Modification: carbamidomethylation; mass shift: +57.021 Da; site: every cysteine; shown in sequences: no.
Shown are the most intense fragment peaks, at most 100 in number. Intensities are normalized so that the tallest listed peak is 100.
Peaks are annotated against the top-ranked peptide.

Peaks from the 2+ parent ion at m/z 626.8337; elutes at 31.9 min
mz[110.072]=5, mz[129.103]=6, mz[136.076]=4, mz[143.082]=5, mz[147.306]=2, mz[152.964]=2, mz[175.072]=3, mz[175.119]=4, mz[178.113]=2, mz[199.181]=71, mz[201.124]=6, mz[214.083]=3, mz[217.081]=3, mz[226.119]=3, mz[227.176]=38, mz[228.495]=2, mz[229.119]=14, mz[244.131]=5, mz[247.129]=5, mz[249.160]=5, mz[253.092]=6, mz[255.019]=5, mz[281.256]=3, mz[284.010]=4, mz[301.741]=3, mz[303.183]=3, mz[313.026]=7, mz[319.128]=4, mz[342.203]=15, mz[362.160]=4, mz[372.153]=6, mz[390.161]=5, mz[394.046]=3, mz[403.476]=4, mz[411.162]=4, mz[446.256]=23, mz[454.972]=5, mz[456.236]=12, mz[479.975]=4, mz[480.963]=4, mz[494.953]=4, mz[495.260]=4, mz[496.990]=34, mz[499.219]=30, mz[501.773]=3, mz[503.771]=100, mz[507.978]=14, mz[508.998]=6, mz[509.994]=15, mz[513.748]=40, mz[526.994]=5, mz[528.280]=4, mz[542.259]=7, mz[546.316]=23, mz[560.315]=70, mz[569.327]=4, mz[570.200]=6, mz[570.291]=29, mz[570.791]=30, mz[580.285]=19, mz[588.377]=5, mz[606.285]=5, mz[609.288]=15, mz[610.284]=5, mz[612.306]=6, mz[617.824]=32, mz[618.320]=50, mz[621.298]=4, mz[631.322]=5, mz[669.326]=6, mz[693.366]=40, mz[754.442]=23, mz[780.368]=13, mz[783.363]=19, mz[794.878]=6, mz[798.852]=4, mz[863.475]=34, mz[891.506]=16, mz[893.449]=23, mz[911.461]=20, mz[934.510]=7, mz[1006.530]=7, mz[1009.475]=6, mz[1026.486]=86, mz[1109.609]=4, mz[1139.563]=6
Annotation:
mz,ion
247.13,y2+ +LD
362.16,y3+ +D
499.22,y4+ +H
612.31,y5+ +I
669.33,y6+ +G
783.36,y7+ +N
911.46,y8+ +K
456.24,y8++
1026.49,y9+ +D
513.75,y9++
1139.56,y10+ +I
570.29,y10++
227.18,b2+ +II
342.20,b3+ +D
754.44,b7+
891.51,b8+ +H
446.26,b8++
1006.53,b9+ +D
503.77,b9++
560.32,b10++ +L
229.12,y2-H2O+
893.45,y8-H2O+
1009.48,y9-NH3+
495.26,b9-NH3++
199.18,a2+
617.82,prec-H2O++
618.32,prec-NH3++
244.13,int. DK
253.09,int. HD
110.07,imm. H
570.79,y10++ 13C
Best hit: IIDKNGIHDLD
Probability: 0.99
Modified residues: none
Calculated mass: 1251.6459 Da
Precursor error: +5.5 ppm
Share of listed intensity explained: 66%
Bonds covered: 10 of 10
Source protein: Proteasome subunit beta type-2 (PSMB2, P49721)
Location: 182-192
Organism: Homo sapiens
Measured neutral mass: 1251.653 Da
Order taken from the database: none

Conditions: The sample was obtained from Homo sapiens. Note that fragmentation was by HCD.